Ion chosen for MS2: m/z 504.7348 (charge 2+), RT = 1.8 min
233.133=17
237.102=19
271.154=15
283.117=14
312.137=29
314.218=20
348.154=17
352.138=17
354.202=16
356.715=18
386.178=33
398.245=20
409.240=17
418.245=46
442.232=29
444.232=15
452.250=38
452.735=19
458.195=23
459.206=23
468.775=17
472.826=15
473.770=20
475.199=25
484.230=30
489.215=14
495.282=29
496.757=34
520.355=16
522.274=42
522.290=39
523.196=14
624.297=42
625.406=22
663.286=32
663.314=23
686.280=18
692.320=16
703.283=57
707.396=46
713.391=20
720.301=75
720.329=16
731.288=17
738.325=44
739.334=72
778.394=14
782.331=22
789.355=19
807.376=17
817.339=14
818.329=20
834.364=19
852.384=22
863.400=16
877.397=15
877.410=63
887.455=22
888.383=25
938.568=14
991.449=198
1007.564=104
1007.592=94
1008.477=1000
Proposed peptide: NRDGGYGNR
Chance of being right: 90%
Molecular formula: C39H61N17O15; Theoretical neutral mass: 1007.4533 Da; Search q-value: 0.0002; Precursor neutral mass: 1007.455 Da; Residues whose order the peaks leave open: N1-R2, G4-Y6
Matched peaks:
y7 738.325
b2 271.154
b3 386.178
b6 663.286
b7 720.301
b8 834.364
y8-NH3 877.397
b7-NH3 703.283
b7-NH3(2+) 352.138
b8-NH3 817.339

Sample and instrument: The material is from Arabidopsis thaliana. Experimental condition: material: seedlings; time: 10 days; extract: anti-GFP immunoprecipitation. Digestion protease: trypsin. Peptides were fragmented with CID and the spectra were recorded on timsTOF Pro.